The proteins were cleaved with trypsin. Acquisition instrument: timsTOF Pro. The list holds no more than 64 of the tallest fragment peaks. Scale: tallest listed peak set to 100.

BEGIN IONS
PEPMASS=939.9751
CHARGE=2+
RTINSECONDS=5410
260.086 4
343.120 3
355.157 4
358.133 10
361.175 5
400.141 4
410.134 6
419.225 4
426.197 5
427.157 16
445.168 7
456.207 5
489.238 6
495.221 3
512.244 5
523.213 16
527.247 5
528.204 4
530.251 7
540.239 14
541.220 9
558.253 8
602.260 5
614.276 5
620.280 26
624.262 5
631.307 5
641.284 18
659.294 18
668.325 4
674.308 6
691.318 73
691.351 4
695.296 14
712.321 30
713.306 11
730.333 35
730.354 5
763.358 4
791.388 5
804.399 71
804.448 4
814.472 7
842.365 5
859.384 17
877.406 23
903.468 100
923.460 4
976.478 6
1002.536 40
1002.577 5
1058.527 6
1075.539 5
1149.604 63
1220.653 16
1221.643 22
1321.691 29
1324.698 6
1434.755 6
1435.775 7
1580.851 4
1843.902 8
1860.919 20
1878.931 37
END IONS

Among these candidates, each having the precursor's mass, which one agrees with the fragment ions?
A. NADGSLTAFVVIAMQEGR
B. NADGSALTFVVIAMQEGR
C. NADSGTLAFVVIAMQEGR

NADGSLTAFVVIAMQEGR, candidate A. Matched b and y ions per candidate: 18 for A, 14 for B and 15 for C.

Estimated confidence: near certain, 99%
Interpreted peaks: 260.086 = internal DGS; 358.133 = b4; 419.225 = internal TAFV; 427.157 = b5-H2O; 445.168 = b5; 489.238 = y4; 530.251 = a6; 540.239 = b6-H2O; 541.220 = b6-NH3; 558.253 = b6; 602.260 = y5-H2O; 620.280 = y5; 641.284 = b7-H2O; 659.294 = b7; 691.318 = y6; 712.321 = b8-H2O; 713.306 = b8-NH3; 730.333 = b8; 804.399 = y7; 859.384 = b9-H2O; 877.406 = b9; 903.468 = y8; 976.478 = b10; 1002.536 = y9; 1058.527 = b11-NH3; 1075.539 = b11; 1149.604 = y10; 1220.653 = y11; 1321.691 = y12; 1434.755 = y13; 1878.931 = prec